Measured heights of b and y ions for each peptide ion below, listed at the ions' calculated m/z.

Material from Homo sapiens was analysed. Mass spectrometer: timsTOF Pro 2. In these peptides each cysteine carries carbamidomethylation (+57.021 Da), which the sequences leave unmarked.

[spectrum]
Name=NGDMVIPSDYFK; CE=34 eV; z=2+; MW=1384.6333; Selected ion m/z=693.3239
m/z, Intensity, assignment
756.356, 1.000, y6
287.099, 0.500, b3
517.208, 0.497, b5
630.292, 0.380, b6
968.509, 0.363, y8
869.440, 0.349, y7
418.139, 0.331, b4
1099.549, 0.320, y9
572.271, 0.243, y4
457.245, 0.236, y3
659.304, 0.169, y5
1214.576, 0.155, y10
814.376, 0.095, b8
727.344, 0.042, b7

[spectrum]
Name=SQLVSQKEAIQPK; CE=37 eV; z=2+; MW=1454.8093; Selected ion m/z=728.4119
m/z, Intensity, assignment
1028.573, 1.000, y9
329.182, 0.988, b3
372.224, 0.881, y3
428.250, 0.821, b4
515.282, 0.750, b5
1240.726, 0.738, y11
485.308, 0.679, y4
813.483, 0.667, y7
643.341, 0.631, b6
1212.658, 0.631, b11
900.479, 0.595, b8
941.541, 0.369, y8
1084.600, 0.369, b10
685.388, 0.357, y6
1127.642, 0.298, y10
971.516, 0.131, b9

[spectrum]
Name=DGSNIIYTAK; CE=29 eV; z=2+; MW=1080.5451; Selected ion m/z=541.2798
m/z, Intensity, assignment
595.345, 1.000, y5
708.429, 0.452, y6
482.261, 0.371, y4
487.215, 0.364, b5
374.131, 0.348, b4
822.472, 0.344, y7
218.150, 0.226, y2
763.362, 0.154, b7
600.299, 0.144, b6
319.198, 0.128, y3
909.504, 0.121, y8
935.447, 0.105, b9
260.088, 0.092, b3

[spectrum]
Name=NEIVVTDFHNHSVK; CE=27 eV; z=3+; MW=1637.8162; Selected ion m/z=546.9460
m/z, Intensity, assignment
641.831, 1.000, y11 2+
698.373, 0.615, y12 2+
542.762, 0.409, y9 2+
592.296, 0.407, y10 2+
697.328, 0.175, b12 2+
492.238, 0.151, y8 2+
584.315, 0.150, y5
434.725, 0.129, y7 2+
762.894, 0.124, y13 2+
983.469, 0.100, y8
1084.517, 0.093, y9
470.272, 0.086, y4
868.442, 0.084, y7
456.245, 0.081, b4
721.374, 0.077, y6
357.177, 0.067, b3
1183.585, 0.062, y10
333.213, 0.060, y3
244.093, 0.017, b2